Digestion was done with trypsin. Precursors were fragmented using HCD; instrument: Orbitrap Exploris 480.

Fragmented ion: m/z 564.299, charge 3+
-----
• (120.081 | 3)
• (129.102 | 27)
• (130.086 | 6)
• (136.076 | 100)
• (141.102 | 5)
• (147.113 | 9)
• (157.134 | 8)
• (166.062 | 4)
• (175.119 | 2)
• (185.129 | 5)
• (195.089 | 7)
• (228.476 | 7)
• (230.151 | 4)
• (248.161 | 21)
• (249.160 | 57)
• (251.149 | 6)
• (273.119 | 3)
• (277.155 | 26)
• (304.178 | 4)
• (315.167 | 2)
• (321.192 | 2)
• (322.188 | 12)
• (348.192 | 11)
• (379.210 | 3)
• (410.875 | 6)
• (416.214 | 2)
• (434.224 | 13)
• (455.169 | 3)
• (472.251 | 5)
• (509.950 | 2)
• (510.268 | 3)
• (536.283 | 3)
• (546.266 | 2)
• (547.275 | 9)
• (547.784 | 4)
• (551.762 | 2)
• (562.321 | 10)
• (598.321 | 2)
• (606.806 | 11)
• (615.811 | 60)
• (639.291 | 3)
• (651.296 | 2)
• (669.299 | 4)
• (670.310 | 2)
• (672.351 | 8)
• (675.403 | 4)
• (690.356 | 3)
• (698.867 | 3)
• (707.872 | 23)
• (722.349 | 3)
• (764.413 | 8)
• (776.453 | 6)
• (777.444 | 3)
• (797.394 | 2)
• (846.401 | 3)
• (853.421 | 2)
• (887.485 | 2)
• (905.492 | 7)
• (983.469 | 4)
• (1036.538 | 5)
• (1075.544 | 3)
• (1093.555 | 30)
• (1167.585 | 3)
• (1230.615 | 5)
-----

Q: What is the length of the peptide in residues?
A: 15 residues in total.

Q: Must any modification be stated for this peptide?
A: No, none to report.

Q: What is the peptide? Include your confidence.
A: YLAIHGMETLKGETK, 0.99

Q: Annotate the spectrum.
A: 136.076: Y immonium, 615.811: y11++, 249.160: a2, 1093.555: y10, 129.102: y1-H2O, 277.155: b2, 707.872: y13++, 248.161: y2, 434.224: y4, 322.188: int. AIH, 348.192: b3, 606.806: y11-H2O++, 562.321: y5, 147.113: y1, 157.134: int. LA-CO, 764.413: y14++, 672.351: y12++, 905.492: y8, 195.089: int. HG, 776.453: y7, 251.149: int. IH, 130.086: y1-NH3, 1230.615: y11, 185.129: int. LA, 1036.538: y9, 472.251: y13+++, 230.151: y2-H2O, 675.403: y6, 698.867: y13-H2O++, 379.210: int. AIHG, 1075.544: y10-H2O, 455.169: int. HGME, 315.167: int. KGE, 887.485: y8-H2O, 416.214: y4-H2O